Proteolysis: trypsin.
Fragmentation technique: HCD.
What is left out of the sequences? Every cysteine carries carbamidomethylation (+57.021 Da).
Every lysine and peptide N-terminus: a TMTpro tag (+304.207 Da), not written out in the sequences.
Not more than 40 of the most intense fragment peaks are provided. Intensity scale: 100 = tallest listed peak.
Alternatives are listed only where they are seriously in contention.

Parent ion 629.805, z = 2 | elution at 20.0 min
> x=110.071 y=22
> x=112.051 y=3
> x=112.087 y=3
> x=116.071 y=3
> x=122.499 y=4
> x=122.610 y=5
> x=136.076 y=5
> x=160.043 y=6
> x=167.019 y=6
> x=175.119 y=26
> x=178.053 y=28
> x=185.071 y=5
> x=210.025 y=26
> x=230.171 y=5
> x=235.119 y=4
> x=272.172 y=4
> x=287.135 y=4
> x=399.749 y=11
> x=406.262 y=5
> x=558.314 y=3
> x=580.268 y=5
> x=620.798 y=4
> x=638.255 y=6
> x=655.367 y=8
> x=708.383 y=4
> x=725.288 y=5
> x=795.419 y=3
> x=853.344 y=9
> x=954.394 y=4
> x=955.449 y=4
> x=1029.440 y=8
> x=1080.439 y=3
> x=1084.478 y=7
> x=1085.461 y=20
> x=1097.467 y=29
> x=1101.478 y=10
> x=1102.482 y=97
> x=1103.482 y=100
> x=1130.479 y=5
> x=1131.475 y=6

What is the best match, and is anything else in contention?
TQSSSCER
Conf.: firm

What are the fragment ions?
ion	m/z
y(1)+	175.119
y(5)+	638.255
y(6)+	725.288
y(7)+	853.344
b(1)+	406.262
b(4)+	708.383
b(5)+	795.419
b(6)+	955.449
b(7)+	1084.478
y(2)-NH3+	287.135
precursor-H2O++	620.798
Imm-R-NH3	112.087

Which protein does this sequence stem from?
Peripheral plasma membrane protein CASK (Cask, O70589, Mus musculus), residues 573 to 580.

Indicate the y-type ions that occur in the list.
y1, y5, y6 and y7.

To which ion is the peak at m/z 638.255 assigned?
That's y(5)+ at m/z 638.255, in other words the last 5 residues (SSCER), charge 1+.